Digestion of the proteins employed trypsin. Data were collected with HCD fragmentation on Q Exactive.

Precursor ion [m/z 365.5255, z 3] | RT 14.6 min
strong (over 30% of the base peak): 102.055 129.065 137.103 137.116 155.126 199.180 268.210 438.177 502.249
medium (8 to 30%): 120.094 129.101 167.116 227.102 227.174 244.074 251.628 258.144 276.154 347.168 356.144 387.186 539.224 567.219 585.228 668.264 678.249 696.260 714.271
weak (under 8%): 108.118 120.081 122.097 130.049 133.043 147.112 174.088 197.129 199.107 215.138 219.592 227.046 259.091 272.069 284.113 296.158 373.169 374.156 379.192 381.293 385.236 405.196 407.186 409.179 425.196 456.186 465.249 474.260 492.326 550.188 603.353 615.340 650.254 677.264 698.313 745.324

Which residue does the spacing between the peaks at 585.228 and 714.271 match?
A gap of 129.043 fits glutamate (E), residue mass 129.043.

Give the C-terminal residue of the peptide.
K = lysine.

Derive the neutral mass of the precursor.
1093.555 Da, obtained as 3 × (m/z − 1.00728).

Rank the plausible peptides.
EC[Carbamidomethyl]R[Label:13C(6)15N(4)]EEILK[Label:13C(6)15N(2)] (near certain, 99%)

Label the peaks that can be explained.
102.055 a1, 133.043 immonium C(cam), 137.116 y1-H2O, 155.126 y1, 219.592 b3-H2O 2+, 268.210 y2, 272.069 b2-H2O, 284.113 b4-H2O 2+, 381.293 y3, 438.177 b3-H2O, 456.186 b3, 474.260 y7-H2O 2+, 492.326 y4-H2O, 567.219 b4-H2O, 585.228 b4, 696.260 b5-H2O, 714.271 b5

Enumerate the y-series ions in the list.
y1, y2 and y3.

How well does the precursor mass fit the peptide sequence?
The calculated value is m/z 365.5258, and the resulting error is -0.9 ppm.

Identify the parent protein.
DNA-dependent protein kinase catalytic subunit (PRKDC, P78527), residues 80 to 87 (other genes whose proteins hold it: 1).

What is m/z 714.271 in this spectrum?
The peak at m/z 714.271 is b5: the first 5 residues (ECREE), charge 1+.